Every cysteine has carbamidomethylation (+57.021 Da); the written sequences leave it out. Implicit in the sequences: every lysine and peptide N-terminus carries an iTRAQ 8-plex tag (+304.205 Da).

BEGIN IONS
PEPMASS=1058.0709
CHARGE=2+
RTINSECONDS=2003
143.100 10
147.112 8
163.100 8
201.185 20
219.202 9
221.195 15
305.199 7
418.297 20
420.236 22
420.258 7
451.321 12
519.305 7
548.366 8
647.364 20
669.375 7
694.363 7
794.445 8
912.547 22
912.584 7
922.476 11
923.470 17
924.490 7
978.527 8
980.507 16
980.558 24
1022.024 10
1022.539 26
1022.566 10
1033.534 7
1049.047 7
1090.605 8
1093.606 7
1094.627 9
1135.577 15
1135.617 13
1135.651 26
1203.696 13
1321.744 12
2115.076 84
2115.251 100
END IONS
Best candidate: DVQFEVIPVDMSK - 99%
Modifications: only the fixed ones; Formula: C81[13C]14H155N21[15N]2O28S; Error: -12.8 ppm; Source protein: glutathione transferase (GST, C7F8A3); Residues: 26-38; Organism: Arachis hypogaea
Assigned peaks: [(420.236, "b1"), (451.321, "y1"), (519.305, "b2"), (647.364, "b3"), (669.375, "y3"), (794.445, "b4"), (923.470, "b5"), (980.558, "y6"), (1022.539, "b6"), (1049.047, "parent-H2O++"), (1093.606, "y7"), (1094.627, "y7 13C"), (1135.617, "b7"), (1321.744, "y9")]

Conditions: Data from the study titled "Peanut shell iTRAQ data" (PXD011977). Source species: Arachis hypogaea. Conditions of this sample: run type: fraction series; material: shell; extract: high-pH reversed-phase peptide fraction; itraq channels: mixed treatment conditions. Digested with trypsin. For these measurements the instrument was TripleTOF 5600.